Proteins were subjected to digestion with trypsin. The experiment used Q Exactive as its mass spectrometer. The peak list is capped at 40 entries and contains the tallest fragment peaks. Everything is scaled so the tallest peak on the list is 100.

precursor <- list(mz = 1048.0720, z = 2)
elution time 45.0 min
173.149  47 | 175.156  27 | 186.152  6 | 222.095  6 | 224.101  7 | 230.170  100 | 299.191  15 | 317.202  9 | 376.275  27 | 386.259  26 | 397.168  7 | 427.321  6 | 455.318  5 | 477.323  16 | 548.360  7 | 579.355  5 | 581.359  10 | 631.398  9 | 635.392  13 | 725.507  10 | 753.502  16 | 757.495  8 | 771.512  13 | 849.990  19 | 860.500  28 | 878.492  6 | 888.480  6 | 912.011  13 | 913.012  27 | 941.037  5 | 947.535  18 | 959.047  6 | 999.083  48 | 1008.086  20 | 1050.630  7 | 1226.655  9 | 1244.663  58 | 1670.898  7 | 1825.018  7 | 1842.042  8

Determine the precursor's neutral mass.
The m/z less the proton mass (1.00728), all multiplied by 2, is 2094.129 Da.

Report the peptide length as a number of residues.
The peptide has 13 residues.

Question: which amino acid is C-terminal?
Lysine, K.

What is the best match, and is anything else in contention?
{"(tmt)-S(ph)PK(tmt)PAESPQSATK(tmt)": "99%"}

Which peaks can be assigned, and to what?
230.170 (whole tag); 376.275 (y1); 397.168 (b1); 477.323 (y2); 548.360 (y3); 635.392 (y4); 753.502 (b3-H3PO4); 849.990 (y12(2+)); 860.500 (y6); 947.535 (y7); 999.083 (parent-H3PO4(2+)); 1050.630 (b6-H3PO4); 1226.655 (y10-H2O); 1244.663 (y10)

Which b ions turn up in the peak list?
b1.

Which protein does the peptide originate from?
Zinc finger protein 318 (ZNF318, Q5VUA4), residues 1037 to 1049.

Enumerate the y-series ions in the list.
y1, y2, y3, y4, y6, y7, y10 and y12.